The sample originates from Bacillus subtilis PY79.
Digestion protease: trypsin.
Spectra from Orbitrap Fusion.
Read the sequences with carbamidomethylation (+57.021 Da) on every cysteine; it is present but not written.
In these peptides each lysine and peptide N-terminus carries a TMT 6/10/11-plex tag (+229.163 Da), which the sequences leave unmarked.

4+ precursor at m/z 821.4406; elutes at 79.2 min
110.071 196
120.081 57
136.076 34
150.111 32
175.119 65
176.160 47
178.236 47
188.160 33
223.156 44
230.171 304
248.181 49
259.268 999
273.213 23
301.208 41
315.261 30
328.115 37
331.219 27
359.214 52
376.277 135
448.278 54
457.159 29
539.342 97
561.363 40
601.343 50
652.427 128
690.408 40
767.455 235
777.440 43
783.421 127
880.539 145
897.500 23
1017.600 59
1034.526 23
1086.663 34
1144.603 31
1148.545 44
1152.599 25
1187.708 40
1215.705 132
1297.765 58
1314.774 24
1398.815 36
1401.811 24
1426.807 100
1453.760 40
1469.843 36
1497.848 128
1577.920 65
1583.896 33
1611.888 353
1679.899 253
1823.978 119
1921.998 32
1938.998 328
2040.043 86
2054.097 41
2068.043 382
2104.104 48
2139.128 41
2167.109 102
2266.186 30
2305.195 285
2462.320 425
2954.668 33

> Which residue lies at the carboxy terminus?
Lysine [K].

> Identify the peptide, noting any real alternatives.
AFIESYKEANPN[Deamidated]DEVVHIDLYK
Match probability: 90%

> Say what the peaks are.
376.277 = y1; 539.342 = y2; 652.427 = y3; 767.455 = y4; 880.539 = y5; 1017.600 = y6; 301.208 = b1; 448.278 = b2; 561.363 = b3; 690.408 = b4; 777.440 = b5; 1297.765 = b7; 1426.807 = b8; 1497.848 = b9; 1611.888 = b10; 1823.978 = b12; 1938.998 = b13; 2068.043 = b14; 1034.526 = b14²⁺; 2167.109 = b15; 2266.186 = b16; 273.213 = a1; 1398.815 = a8; 1469.843 = a9; 1583.896 = a10; 2040.043 = a14; 2139.128 = a15; 328.115 = int(PN[Deamidated]D); 457.159 = int(PN[Deamidated]DE); 110.071 = Imm-H; 120.081 = Imm-F; 136.076 = Imm-Y; 230.171 = cleaved tag

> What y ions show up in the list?
y1, y2, y3, y4, y5 and y6.

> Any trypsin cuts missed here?
The missed-cleavage count is 1, with no cut after K7.